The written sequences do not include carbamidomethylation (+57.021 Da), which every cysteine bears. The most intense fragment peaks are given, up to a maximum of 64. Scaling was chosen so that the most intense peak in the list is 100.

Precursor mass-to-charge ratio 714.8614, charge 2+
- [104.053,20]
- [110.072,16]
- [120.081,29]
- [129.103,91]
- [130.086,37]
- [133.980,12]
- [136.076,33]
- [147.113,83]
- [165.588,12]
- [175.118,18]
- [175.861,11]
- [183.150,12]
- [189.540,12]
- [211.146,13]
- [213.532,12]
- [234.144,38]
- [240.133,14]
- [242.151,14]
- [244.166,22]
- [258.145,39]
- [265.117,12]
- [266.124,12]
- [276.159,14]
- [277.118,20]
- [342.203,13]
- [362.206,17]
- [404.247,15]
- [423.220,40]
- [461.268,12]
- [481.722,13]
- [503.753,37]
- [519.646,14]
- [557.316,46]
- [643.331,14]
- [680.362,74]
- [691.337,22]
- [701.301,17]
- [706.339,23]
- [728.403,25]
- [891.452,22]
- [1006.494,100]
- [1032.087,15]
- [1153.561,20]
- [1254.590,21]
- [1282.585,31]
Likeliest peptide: RKENTVYDFEK
Chance of being right: 99%
Monoisotopic mass: 1427.7045 Da; Share of listed intensity explained: 58%; Protein's organism: Anaerostipes caccae; Neutral mass: 1427.708 Da
Identified fragments: 1006.494 -> b8, 129.103 -> y1-H2O, 147.113 -> y1, 423.220 -> y3, 258.145 -> y2-H2O, 130.086 -> y1-NH3, 503.753 -> b8(2+), 136.076 -> Imm-Y, 1282.585 -> b10, 120.081 -> Imm-F, 728.403 -> b6, 706.339 -> p-NH3(2+), 891.452 -> b7, 1254.590 -> y10-H2O, 277.118 -> internal-FE, 1153.561 -> b9, 701.301 -> y5, 276.159 -> y2

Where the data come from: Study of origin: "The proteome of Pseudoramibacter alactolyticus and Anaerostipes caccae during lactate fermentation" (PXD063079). The study's record names Anaerostipes caccae and Pseudoramibacter alactolyticus. Sample details: material: cells; time: mid-exponential phase. Enzyme: trypsin. Fragmentation was carried out by HCD, with Q Exactive as the instrument.